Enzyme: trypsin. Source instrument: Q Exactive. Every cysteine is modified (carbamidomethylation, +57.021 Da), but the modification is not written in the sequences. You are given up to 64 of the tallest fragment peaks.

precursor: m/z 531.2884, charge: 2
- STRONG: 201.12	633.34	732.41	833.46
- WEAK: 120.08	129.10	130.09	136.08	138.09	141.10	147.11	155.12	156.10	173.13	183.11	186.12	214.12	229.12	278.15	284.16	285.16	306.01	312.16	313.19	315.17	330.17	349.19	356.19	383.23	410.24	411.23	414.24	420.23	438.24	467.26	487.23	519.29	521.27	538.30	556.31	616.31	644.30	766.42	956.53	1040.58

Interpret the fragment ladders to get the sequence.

Precursor m/z = 531.2884, charge = 2+, neutral mass = 1060.562 Da.

Starting from water plus a proton (19.018), the y series reads from the C-terminus:
y1 147.11: +128.09 = K
y2 278.15: +131.04 = M
y3 349.19: +71.04 = A
y4 420.23: +71.04 = A
y5 519.29: +99.06 = V
y6 633.34: +114.05 = N
y7 732.41: +99.07 = V
y8 833.46: +101.05 = T
From the last y ion up to MH+: 228.11 = a gap that could be D + L/I, or E + V, or M + P

With a proton (1.007) as the starting point, the b ladder from the N-terminus reads:
b2 229.12: +228.11 = a gap that could be D + L/I, or E + V, or M + P
b3 330.17: +101.05 = T

What the steps support is <228.11>TVNVAAMK; they leave the rest open.

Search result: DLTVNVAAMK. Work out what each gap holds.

- DL: calculated 228.111, observed 228.11
The whole peptide comes to 1060.559 Da, against 1060.562 measured.

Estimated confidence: very high
Marked peaks: 147.11: y1, 278.15: y2, 349.19: y3, 420.23: y4, 519.29: y5, 633.34: y6, 732.41: y7, 833.46: y8, 229.12: b2, 330.17: b3, 129.10: y1-H2O, 130.09: y1-NH3, 616.31: y6-NH3, 312.16: b3-H2O, 411.23: b4-H2O, 766.42: b8-H2O, 201.12: a2, 186.12: internal-VN-CO, 214.12: internal-VN, 285.16: internal-NVA, 315.17: internal-TVN, 356.19: internal-NVAA, 414.24: internal-TVNV